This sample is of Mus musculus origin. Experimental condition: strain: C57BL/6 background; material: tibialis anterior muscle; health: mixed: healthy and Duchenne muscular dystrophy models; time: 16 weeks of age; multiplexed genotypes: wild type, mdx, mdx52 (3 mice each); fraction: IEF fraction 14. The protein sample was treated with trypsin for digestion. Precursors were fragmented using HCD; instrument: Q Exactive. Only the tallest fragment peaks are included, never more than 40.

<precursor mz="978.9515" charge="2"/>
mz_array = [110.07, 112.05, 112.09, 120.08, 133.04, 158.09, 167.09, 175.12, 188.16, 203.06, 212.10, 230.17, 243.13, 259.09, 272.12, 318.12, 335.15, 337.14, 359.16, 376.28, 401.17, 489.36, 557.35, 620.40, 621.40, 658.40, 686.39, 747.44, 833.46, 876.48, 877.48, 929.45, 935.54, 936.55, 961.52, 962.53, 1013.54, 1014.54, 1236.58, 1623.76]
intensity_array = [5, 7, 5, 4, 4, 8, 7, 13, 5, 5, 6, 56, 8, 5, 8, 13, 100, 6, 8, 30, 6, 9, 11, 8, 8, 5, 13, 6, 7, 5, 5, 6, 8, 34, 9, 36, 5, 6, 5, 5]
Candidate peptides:
- (tmt)-VK(succ)EFC(cam)ENLSADC(cam)R (good, 90%)
Modifications: a TMT 6/10/11-plex tag on the N-terminus, succinylation on K2, carbamidomethylation on C5 and carbamidomethylation on C12
Chemical formula: C78[13C]4H130N21[15N]O29S2
Theoretical neutral mass: 1955.8920 Da
Error: -1.8 ppm
Intensity explained: 49%
Cleavages seen: 6 of 12
Species: Mus musculus
Residues whose order the peaks leave open: V1-K2, C5-N7, L8-D11
Ion assignments: 112.09 = imm(R-17), 120.08 = imm(F), 133.04 = imm(C(cam)), 158.09 = y1-17, 175.12 = y1, 230.17 = tag ion, 318.12 = y2-17, 335.15 = y2, 557.35 = b2, 658.40 = a3, 686.39 = b3, 833.46 = b4, 1236.58 = b7